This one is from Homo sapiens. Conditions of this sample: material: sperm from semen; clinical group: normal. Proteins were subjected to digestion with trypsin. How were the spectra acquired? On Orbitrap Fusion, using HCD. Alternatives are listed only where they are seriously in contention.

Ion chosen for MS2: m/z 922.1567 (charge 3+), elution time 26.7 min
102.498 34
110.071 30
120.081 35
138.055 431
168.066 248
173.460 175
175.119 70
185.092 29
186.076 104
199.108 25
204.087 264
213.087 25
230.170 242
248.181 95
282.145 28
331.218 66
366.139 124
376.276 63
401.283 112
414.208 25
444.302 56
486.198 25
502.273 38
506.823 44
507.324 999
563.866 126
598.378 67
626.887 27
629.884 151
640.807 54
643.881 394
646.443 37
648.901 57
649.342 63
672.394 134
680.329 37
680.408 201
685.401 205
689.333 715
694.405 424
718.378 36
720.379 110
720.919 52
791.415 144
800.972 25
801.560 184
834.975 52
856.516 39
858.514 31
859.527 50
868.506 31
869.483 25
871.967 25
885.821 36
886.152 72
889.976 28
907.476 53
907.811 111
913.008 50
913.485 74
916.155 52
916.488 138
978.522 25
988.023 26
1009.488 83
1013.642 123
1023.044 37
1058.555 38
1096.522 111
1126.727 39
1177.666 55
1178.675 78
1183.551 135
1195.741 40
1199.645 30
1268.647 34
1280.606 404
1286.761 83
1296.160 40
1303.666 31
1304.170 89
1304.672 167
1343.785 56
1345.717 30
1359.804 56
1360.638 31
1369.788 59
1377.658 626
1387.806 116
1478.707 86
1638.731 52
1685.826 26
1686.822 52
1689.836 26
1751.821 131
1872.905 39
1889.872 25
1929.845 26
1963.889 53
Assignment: [+229.1629]-TLK[+229.1629]PDIC[+57.0215]TPPSSSMAAFANAAR
How sure: very strong, 99%
Close rivals: none in contention
Molecular formula: C114[13C]8H200N30[15N]2O36S2
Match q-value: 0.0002
Taxon: Homo sapiens
Neutral mass: 2763.448 Da
Labelled peaks: 175.119 (y1), 502.273 (y5), 649.342 (y6), 720.379 (y7), 791.415 (y8), 1009.488 (y10), 1096.522 (y11), 1183.551 (y12), 1280.606 (y13), 640.807 (y13^2), 1377.658 (y14), 689.333 (y14^2), 1478.707 (y15), 1638.731 (y16), 1751.821 (y17), 1963.889 (y19), 331.218 (b1), 444.302 (b2), 801.560 (b3), 401.283 (b3^2), 1013.642 (b5), 507.324 (b5^2), 1126.727 (b6), 563.866 (b6^2), 1286.761 (b7), 643.881 (b7^2), 1387.806 (b8), 694.405 (b8^2), 834.975 (b11^2), 1023.044 (b15^2), 1058.555 (b16^2), 414.208 (y4-NH3), 1360.638 (y14-NH3), 680.329 (y14-H2O^2), 1369.788 (b8-H2O), 685.401 (b8-H2O^2), 869.483 (b12-H2O^2), 913.008 (b13-H2O^2), 913.485 (b13-NH3^2), 978.522 (b14-H2O^2), 1359.804 (a8), 916.155 (prec-H2O^3), 916.488 (prec-NH3^3), 185.092 (PS internal), 199.108 (TP internal), 213.087 (PD internal), 282.145 (PPS internal), 486.198 (PDIC[+57.0215] internal), 120.081 (immonium F), 230.170 (tag ion)